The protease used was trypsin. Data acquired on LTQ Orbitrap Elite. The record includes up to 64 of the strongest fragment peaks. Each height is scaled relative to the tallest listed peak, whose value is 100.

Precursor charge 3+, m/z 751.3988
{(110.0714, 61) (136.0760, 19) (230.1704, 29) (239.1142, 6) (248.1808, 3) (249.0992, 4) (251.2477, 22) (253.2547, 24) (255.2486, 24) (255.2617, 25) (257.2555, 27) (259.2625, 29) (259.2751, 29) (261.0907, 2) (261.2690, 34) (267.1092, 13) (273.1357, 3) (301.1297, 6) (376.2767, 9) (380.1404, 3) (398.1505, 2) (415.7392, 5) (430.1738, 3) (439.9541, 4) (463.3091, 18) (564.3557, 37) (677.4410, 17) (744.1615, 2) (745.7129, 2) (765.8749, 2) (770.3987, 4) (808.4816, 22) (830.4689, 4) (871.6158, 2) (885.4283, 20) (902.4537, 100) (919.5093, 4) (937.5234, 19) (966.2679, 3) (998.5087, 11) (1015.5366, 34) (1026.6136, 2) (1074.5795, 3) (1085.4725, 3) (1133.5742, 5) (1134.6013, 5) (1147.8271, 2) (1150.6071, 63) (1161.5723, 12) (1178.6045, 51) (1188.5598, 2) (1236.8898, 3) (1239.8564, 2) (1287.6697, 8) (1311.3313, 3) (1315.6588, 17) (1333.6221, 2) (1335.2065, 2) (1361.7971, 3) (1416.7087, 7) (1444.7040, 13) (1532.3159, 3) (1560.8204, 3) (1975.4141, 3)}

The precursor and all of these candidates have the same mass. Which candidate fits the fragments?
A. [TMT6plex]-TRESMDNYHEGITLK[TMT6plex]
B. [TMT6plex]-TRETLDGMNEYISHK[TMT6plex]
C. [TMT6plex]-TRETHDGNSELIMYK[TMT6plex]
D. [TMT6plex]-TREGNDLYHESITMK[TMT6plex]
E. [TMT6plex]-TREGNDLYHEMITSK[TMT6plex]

Choice E ([TMT6plex]-TREGNDLYHEMITSK[TMT6plex]). Matched ions (b and y): 2 for A, 2 for B, 1 for C, 9 for D and 12 for E.

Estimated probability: 0.99
Matched peaks:
  902.4537 b6+
  1150.6071 a8+
  110.0714 imm. H
  1178.6045 b8+
  564.3557 y3+
  1015.5366 b7+
  230.1704 intact tag
  808.4816 y5+
  885.4283 b6-NH3+
  937.5234 y6+
  136.0760 imm. Y
  463.3091 y2+
  1315.6588 b9+
  677.4410 y4+
  1444.7040 b10+
  267.1092 int HE
  1161.5723 b8-NH3+
  998.5087 b7-NH3+
  376.2767 y1+
  1287.6697 a9+
  1416.7087 a10+
  239.1142 int HE-CO
  301.1297 int YH
  919.5093 y6-H2O+
  249.0992 int HE-H2O
  770.3987 b5-NH3+
  1074.5795 y7+
  380.1404 int HEM-H2O
  273.1357 int YH-CO
  430.1738 int YHE
  398.1505 int HEM
  261.0907 int EM